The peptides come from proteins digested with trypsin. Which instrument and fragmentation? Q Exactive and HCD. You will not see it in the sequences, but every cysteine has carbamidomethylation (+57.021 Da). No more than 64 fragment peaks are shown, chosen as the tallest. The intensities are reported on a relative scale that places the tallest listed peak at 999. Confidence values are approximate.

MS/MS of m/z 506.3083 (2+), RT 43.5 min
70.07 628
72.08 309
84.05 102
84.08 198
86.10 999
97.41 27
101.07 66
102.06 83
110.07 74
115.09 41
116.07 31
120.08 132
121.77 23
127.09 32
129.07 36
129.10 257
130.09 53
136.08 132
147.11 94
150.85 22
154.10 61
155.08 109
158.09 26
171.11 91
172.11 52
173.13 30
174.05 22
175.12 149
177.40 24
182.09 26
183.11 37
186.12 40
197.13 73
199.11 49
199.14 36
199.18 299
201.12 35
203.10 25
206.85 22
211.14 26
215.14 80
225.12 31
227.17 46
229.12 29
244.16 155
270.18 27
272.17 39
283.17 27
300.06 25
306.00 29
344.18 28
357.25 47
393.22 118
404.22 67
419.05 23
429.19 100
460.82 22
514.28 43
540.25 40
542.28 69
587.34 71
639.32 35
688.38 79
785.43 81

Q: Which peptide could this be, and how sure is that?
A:
#1 IIPTTELPK	near certain

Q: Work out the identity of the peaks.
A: y1 147.11, y2 244.16, y3 357.25, y5 587.34, y6 688.38, y7 785.43, y7++ 393.22, b2 227.17, y1-H2O 129.10, y1-NH3 130.09, a2 199.18, int PT-CO 171.11, int PT 199.11, int TT 203.10, int IP 211.14, int TEL 344.18, int PTTE 429.19, int PTTEL 542.28, immonium P 70.07, immonium E-H2O 84.05, immonium K-NH3 84.08, immonium L/I 86.10, immonium E 102.06

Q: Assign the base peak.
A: Assignment for m/z 86.10: immonium L/I, i.e. the immonium ion of leucine or isoleucine.